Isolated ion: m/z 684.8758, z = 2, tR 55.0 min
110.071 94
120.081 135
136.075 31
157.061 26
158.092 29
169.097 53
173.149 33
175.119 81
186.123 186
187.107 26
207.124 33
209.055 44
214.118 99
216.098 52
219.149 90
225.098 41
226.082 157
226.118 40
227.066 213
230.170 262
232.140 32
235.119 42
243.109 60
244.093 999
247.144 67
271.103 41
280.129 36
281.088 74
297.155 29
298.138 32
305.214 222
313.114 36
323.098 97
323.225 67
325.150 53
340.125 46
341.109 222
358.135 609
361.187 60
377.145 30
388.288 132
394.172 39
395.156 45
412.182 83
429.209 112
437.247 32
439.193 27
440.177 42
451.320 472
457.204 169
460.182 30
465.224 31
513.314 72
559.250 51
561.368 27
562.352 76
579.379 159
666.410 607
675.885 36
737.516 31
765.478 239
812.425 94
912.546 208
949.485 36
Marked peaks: y1 at 451.320, y2 at 579.379, y3 at 666.410, y4 at 765.478, y5 at 912.546, b2 at 244.093, b3 at 358.135, b4 at 457.204, y2-H2O at 561.368, y2-NH3 at 562.352, b2-H2O at 226.082, b2-NH3 at 227.066, b3-H2O at 340.125, b3-NH3 at 341.109, b4-H2O at 439.193, b4-NH3 at 440.177, a2 at 216.098, a4 at 429.209, int. VS-H2O at 169.097, int. NV-CO at 186.123, int. VS at 187.107, int. NV at 214.118, int. VF-CO at 219.149, int. QN at 243.109, int. VF at 247.144, int. NVF at 361.187, Imm-F at 120.081, whole tag at 305.214
Possible peptides:
1) DQNVFVSQK(tmtpro) (0.99)
PTMs: a TMTpro tag on K9
Precursor error: +0.1 ppm
Matched intensity: 73%
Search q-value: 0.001
Precursor neutral mass: 1367.737 Da

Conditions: Source species: Mus musculus. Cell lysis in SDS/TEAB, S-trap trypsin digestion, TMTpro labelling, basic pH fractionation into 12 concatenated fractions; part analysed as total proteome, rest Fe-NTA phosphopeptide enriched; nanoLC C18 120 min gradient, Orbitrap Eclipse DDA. Experimental condition: material: chondrocytes; extract: total protein (unenriched); fraction: 08. Proteins were subjected to digestion with trypsin.